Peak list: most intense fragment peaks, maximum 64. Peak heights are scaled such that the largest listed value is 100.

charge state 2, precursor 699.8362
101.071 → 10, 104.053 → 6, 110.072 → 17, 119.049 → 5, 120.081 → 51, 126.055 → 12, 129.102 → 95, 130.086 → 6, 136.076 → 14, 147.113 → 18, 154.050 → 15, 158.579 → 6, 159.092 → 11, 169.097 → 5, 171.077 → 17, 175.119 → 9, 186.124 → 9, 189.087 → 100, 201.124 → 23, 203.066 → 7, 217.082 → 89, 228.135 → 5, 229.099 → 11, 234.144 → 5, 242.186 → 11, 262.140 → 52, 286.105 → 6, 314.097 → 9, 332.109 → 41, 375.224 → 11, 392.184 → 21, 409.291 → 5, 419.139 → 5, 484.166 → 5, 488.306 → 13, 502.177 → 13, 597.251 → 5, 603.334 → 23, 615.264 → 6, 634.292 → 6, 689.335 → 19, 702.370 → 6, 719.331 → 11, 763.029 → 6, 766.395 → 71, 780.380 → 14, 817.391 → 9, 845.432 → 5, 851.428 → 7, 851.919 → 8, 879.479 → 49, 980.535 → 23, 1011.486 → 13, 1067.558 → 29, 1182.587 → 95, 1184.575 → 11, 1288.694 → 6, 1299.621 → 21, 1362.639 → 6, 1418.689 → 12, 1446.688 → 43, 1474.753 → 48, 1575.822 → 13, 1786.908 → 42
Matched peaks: immonium Y = 136.076, a2 = 189.087, int(DS) = 203.066, b2 = 217.082, int(LK) = 242.186, y2 = 262.140, b3-H2O = 314.097, b3 = 332.109, y3 = 375.224, int(IYD) = 392.184, b4 = 419.139, y4 = 488.306, b5-H2O = 502.177, y5 = 603.334, b6-H2O = 615.264, y6 = 766.395, y7 = 879.479, y8 = 980.535, y9 = 1067.558, y10 = 1182.587
Likeliest peptide: SEDSTIYDLLKD
Estimated probability: 99%
Runners-up: none close
Modified residues: none; Theoretical neutral mass: 1397.6562 Da; Intensity explained: 51%; Cleavages seen: 9 of 11; Protein: Rho guanine nucleotide exchange factor 10 (ARHGEF10, O15013); Neutral mass: 1397.658 Da; Specificity: one end was not made by the enzyme

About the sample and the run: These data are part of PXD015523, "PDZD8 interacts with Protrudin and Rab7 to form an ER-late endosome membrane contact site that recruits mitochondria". Taxonomy: Homo sapiens. Sample details: strain: HCT116; material: cells; treatment: DSP crosslinking; extract: immunoprecipitation, on-bead tryptic digest. The protein sample was treated with trypsin for digestion. The mass spectrometer was Q Exactive Plus. The software merged each recognised isotope cluster into one peak at charge 1.